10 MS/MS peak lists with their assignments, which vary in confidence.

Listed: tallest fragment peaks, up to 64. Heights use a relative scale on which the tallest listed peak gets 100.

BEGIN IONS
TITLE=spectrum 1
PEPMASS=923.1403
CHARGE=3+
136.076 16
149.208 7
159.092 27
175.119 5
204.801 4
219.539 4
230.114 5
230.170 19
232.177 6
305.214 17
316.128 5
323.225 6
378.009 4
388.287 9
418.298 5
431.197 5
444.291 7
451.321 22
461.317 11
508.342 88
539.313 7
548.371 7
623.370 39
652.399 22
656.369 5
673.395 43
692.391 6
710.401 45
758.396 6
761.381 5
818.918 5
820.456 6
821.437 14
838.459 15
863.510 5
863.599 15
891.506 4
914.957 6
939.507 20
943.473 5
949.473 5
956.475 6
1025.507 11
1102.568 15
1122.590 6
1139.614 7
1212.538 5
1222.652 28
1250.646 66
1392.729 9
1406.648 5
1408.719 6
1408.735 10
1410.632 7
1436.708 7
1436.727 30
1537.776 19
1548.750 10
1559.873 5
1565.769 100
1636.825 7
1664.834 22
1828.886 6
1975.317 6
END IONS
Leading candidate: (tmtpro)-RPDFASSGQWEVYTQSN(deam)GK(tmtpro) selected as M+1
Posterior probability: 0.90
Other possibilities: n/a
Fragment assignments: 136.08: imm(Y), 159.09: imm(W), 230.11: internal TQ, 305.21: whole tag, 316.13: internal WE, 451.32: y1, 461.32: b1, 508.34: y2, 623.37: y3, 656.37: b3-NH3, 673.40: b3, 692.39: y4-H2O, 710.40: y4, 821.44: y5-NH3, 838.46: y5, 863.51: a5, 891.51: b5, 939.51: y6, 1102.57: y7, 1122.59: b8, 1222.65: a9, 1250.65: b9, 1408.74: a10, 1436.73: b10, 1537.78: a11, 1548.75: b11-NH3, 1565.77: b11, 1664.83: b12

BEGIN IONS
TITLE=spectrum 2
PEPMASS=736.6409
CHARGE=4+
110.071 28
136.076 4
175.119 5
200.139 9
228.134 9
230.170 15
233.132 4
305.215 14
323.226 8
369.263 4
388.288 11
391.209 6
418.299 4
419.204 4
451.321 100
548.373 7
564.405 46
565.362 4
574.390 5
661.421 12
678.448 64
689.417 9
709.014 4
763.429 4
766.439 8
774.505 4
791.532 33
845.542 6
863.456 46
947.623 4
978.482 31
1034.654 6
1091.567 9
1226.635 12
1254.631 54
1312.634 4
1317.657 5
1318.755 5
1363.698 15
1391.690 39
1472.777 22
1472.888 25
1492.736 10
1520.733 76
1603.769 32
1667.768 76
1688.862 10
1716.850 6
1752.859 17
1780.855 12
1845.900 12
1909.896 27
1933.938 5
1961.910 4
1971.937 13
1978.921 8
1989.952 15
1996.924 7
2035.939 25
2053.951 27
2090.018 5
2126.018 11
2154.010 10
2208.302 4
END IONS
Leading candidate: (tmtpro)-TREGN(deam)DLYHEM(ox)IESGVINLK(tmtpro)
Posterior probability: 0.95
Other possibilities: n/a
Fragment assignments: 110.07: imm(H), 136.08: imm(Y), 200.14: internal IN-CO, 228.13: internal IN, 305.22: whole tag, 451.32: y1, 564.41: y2, 661.42: y3-NH3, 678.45: y3, 774.51: y4-NH3, 791.53: y4, 863.46: b5, 947.62: y6, 978.48: b6, 1034.65: y7, 1091.57: b7, 1226.64: a8, 1254.63: b8, 1363.70: a9, 1391.69: b9, 1492.74: a10, 1520.73: b10, 1603.77: b11-CH4SO, 1667.77: b11, 1716.85: b12-CH4SO, 1752.86: a12, 1780.86: b12, 1845.90: b13-CH4SO, 1909.90: b13, 1978.92: b14-H2O, 1989.95: b15-CH4SO, 1996.92: b14, 2035.94: b15-H2O, 2053.95: b15

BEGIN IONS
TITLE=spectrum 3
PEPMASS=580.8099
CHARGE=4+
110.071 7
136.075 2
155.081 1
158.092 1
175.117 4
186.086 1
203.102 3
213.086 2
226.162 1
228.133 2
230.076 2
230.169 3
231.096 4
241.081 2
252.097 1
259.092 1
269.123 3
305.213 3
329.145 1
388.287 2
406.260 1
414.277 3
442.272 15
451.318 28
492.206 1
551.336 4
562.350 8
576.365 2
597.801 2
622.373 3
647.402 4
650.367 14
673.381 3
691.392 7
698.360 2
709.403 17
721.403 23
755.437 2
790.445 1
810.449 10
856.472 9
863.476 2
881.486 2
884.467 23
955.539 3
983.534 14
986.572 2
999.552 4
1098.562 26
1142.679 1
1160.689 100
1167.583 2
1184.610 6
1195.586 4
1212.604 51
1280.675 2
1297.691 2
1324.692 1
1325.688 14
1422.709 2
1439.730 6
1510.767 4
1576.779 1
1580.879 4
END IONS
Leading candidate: (tmtpro)-HHAAYVN(deam)NLNATEEK(tmtpro)
Posterior probability: 0.65
Other possibilities: (tmtpro)-HHAAYVNN(deam)LNATEEK(tmtpro), 0.30
Fragment assignments, taking the likeliest candidate: 110.07: imm(H), 136.08: imm(Y), 158.09: internal NA-CO, 186.09: internal NA, 203.10: internal TE-CO, 213.09: internal TE-H2O, 226.16: y1++, 228.13: internal NL, 230.08: internal N(deam)N, 231.10: internal TE, 241.08: internal EE-H2O, 259.09: internal EE, 305.21: whole tag, 329.15: internal VN(deam)N, 414.28: a1, 442.27: b1, 451.32: y1, 492.21: internal YVN(deam)N, 551.34: a2, 562.35: y2-H2O, 597.80: b8-H2O++, 622.37: a3, 650.37: b3, 691.39: y3-H2O, 709.40: y3, 721.40: b4, 810.45: y4, 856.47: a5, 863.48: y5-H2O, 881.49: y5, 884.47: b5, 955.54: a6, 983.53: b6, 1098.56: b7, 1184.61: a8, 1195.59: b8-NH3, 1212.60: b8, 1297.69: a9, 1325.69: b9, 1422.71: b10-NH3, 1439.73: b10, 1510.77: b11

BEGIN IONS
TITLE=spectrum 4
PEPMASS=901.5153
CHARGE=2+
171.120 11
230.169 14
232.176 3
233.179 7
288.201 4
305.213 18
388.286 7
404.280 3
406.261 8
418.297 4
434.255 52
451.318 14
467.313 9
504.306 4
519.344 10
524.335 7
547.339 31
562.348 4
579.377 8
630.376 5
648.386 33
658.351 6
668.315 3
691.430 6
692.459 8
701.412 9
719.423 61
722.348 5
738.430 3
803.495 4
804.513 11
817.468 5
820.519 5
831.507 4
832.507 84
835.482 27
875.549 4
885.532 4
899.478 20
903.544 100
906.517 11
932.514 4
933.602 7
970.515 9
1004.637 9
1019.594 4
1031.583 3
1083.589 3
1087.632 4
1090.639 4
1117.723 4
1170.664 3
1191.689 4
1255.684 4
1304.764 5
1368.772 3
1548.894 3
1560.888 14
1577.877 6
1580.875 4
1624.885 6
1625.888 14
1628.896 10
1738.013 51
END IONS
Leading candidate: (tmtpro)-EITALAPSTM(diox)K(tmtpro)
Posterior probability: 0.90
Other possibilities: n/a
Fragment assignments: 305.21: whole tag, 406.26: a1, 434.26: b1, 451.32: y1, 519.34: a2, 547.34: b2, 630.38: b3-H2O, 648.39: b3, 691.43: a4, 701.41: b4-H2O, 719.42: b4, 804.51: a5, 832.51: b5, 875.55: a6, 885.53: b6-H2O, 899.48: y5, 903.54: b6, 970.52: y6, 1087.63: b8, 1170.66: b9-H2O, 1255.68: y9, 1368.77: y10

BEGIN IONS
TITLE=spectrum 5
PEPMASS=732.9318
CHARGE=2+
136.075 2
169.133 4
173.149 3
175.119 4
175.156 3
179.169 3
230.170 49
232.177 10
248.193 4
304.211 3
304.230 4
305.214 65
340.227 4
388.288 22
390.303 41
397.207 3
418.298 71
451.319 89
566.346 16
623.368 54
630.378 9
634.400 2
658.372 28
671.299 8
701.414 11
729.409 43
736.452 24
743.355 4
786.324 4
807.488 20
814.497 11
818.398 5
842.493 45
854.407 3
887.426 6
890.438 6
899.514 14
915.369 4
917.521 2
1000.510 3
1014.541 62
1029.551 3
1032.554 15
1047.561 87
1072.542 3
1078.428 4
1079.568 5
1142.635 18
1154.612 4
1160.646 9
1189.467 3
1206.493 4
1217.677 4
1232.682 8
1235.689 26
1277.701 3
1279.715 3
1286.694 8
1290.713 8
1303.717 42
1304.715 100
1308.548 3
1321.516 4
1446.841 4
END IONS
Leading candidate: (tmtpro)-IE(-h2o)EALGDK(tmtpro)
Posterior probability: 0.45
Other possibilities: (tmtpro)-IEE(-h2o)ALGDK(tmtpro), 0.45
Fragment assignments, taking the likeliest candidate: 305.21: whole tag, 390.30: a1, 418.30: b1, 451.32: y1, 566.35: y2, 623.37: y3, 630.38: a3, 658.37: b3, 701.41: a4, 729.41: b4, 736.45: y4, 807.49: y5, 814.50: a5, 842.49: b5, 899.51: b6, 1014.54: b7, 1029.55: y7-H2O, 1047.56: y7

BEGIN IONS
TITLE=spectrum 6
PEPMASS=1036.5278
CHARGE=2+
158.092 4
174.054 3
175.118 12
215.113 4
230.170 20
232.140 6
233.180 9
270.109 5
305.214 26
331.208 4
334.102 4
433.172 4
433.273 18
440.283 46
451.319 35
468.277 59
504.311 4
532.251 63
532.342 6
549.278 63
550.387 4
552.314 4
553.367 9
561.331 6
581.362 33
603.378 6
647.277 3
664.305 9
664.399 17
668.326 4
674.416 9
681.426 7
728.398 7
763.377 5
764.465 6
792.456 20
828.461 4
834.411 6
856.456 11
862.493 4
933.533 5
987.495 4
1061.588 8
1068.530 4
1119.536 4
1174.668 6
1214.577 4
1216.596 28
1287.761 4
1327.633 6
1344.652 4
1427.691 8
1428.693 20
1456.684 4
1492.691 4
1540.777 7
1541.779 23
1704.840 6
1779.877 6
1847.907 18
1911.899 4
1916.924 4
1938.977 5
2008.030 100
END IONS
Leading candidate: (tmtpro)-YLM(ox)QPDGLAVDW(diox)VGR
Posterior probability: 0.90
Other possibilities: n/a
Fragment assignments: 158.09: y1-NH3, 175.12: y1, 215.11: y2-NH3, 232.14: y2, 270.11: internal PDG, 305.21: whole tag, 331.21: y3, 334.10: internal DW(diox), 433.17: internal VDW(diox), 440.28: a1, 468.28: b1, 532.25: y4-NH3, 549.28: y4, 553.37: a2, 581.36: b2, 647.28: y5-NH3, 664.31: y5, 664.40: b3-CH4SO, 728.40: b3, 763.38: y6, 792.46: b4-CH4SO, 828.46: a4, 834.41: y7, 856.46: b4, 987.50: y9-NH3, 1068.53: b6, 1119.54: y10, 1216.60: y11, 1327.63: y12-NH3, 1344.65: y12, 1427.69: y13-CH4SO, 1540.78: y14-CH4SO

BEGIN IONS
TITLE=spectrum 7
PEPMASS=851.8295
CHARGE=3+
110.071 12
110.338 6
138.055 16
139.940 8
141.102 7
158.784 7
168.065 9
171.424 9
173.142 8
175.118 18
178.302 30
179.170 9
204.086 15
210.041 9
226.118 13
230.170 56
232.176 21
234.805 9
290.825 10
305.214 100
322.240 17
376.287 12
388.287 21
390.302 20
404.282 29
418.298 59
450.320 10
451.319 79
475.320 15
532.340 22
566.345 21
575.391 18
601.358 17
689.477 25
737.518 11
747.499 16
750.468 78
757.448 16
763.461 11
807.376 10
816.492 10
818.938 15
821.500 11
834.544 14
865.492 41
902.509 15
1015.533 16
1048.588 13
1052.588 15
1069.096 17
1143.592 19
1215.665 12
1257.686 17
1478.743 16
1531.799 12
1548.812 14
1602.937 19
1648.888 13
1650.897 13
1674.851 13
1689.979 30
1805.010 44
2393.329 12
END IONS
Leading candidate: (tmtpro)-LGGPQEEQIK(tmtpro)N(deam)AIDK(tmtpro)
Posterior probability: 0.99
Other possibilities: n/a
Fragment assignments: 305.21: whole tag, 390.30: a1, 418.30: b1, 451.32: y1, 475.32: b2, 532.34: b3, 566.35: y2, 750.47: y4, 757.45: b5, 865.49: y5, 902.51: b11++, 1015.53: b7, 1143.59: b8

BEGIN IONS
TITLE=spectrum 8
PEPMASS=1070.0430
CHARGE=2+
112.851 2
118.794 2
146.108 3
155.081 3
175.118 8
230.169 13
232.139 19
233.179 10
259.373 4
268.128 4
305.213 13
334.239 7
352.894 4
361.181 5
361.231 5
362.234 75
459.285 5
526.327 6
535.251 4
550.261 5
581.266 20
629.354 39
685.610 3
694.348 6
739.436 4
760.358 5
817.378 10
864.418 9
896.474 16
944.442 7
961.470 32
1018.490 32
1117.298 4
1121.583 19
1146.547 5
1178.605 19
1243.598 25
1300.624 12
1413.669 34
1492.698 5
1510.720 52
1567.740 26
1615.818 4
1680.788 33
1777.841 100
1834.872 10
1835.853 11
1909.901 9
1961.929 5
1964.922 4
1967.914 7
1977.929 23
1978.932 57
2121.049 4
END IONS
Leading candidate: (tmtpro)-GPP(ox)GPP(ox)GPQGPP(ox)GIGYEGR
Posterior probability: 0.75
Other possibilities: something else, 0.25
Fragment assignments: 155.08: internal GP, 175.12: y1, 232.14: y2, 268.13: internal PP(ox)G, 305.21: whole tag, 334.24: a1, 361.18: y3, 362.23: b1, 459.29: b2, 535.25: internal PP(ox)GPP(ox)G, 550.26: internal PP(ox)GPQG, 581.27: y5, 629.35: b4, 694.35: y6, 864.42: y8, 896.47: b7, 944.44: y9-NH3, 961.47: y9, 1018.49: y10, 1121.58: b9, 1146.55: y11, 1178.61: b10, 1243.60: y12, 1300.62: y13, 1413.67: y14, 1492.70: y15-H2O, 1510.72: y15, 1567.74: y16, 1615.82: b15, 1680.79: y17, 1777.84: y18

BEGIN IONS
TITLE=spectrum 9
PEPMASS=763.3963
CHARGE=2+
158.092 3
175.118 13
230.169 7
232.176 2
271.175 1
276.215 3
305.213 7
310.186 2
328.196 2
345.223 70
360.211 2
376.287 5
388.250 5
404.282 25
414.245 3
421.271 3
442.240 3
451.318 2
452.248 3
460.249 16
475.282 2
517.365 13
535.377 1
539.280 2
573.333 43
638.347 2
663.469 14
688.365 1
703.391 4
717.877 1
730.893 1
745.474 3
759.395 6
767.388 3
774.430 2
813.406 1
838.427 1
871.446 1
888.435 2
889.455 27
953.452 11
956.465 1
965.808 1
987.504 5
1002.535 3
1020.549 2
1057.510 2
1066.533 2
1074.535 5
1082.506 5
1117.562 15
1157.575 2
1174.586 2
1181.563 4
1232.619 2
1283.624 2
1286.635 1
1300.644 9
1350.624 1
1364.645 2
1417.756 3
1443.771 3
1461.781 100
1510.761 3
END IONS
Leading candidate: (tmtpro)-M(ox)SVEADIN(deam)GLR
Posterior probability: 0.99
Other possibilities: n/a
Fragment assignments: 158.09: y1-NH3, 175.12: y1, 271.18: y2-NH3, 305.21: whole tag, 328.20: y3-NH3, 345.22: y3, 442.24: y4-H2O, 452.25: b1, 460.25: y4, 475.28: b2-CH4SO, 539.28: b2, 573.33: y5, 638.35: b3, 688.37: y6, 703.39: b4-CH4SO, 759.40: y7, 767.39: b4, 774.43: b5-CH4SO, 838.43: b5, 888.44: y8, 889.46: b6-CH4SO, 953.45: b6, 987.50: y9, 1002.54: b7-CH4SO, 1057.51: y10-NH3, 1066.53: b7, 1074.54: y10, 1117.56: b8-CH4SO, 1174.59: b9-CH4SO, 1181.56: b8

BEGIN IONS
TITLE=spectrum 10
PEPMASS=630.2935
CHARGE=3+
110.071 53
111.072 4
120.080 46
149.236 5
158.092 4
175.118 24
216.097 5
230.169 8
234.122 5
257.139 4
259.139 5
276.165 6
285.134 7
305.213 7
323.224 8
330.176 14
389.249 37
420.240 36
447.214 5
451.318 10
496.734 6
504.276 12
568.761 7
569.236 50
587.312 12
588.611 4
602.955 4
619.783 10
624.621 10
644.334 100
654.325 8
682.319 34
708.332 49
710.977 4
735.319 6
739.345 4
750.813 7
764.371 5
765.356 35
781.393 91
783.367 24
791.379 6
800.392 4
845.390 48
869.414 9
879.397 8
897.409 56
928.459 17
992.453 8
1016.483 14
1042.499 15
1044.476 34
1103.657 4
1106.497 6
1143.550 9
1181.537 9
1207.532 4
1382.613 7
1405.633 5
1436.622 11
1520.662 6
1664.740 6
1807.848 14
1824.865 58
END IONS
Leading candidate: [+304.2071]-N[+0.9840]C[+45.9877]LTNFHGM[+15.9949]DLTR
Posterior probability: 0.90
Other possibilities: n/a
Fragment assignments: 110.07: imm(H), 120.08: imm(F), 158.09: y1-NH3, 175.12: y1, 216.10: internal TN, 257.14: internal FH-CO, 259.14: y2-NH3, 276.17: y2, 285.13: internal FH, 305.21: whole tag, 389.25: y3, 420.24: b1, 496.73: y8++, 504.28: y4, 569.24: b2, 587.31: y5-CH4SO, 619.78: b8++, 624.62: prec-NH3+++, 644.33: y6-CH4SO, 654.33: a3, 682.32: b3, 708.33: y6, 735.32: y12++, 750.81: b10++, 765.36: b4-H2O, 781.39: y7-CH4SO, 783.37: b4, 845.39: y7, 869.41: a5, 879.40: b5-H2O, 897.41: b5, 928.46: y8-CH4SO, 992.45: y8, 1016.48: a6, 1042.50: y9-CH4SO, 1044.48: b6, 1106.50: y9, 1143.55: y10-CH4SO, 1181.54: b7, 1405.63: y12-CH4SO, 1436.62: b10-CH4SO

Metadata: Sample species: Mus musculus. The digestion used trypsin. MS used: Orbitrap Fusion Lumos.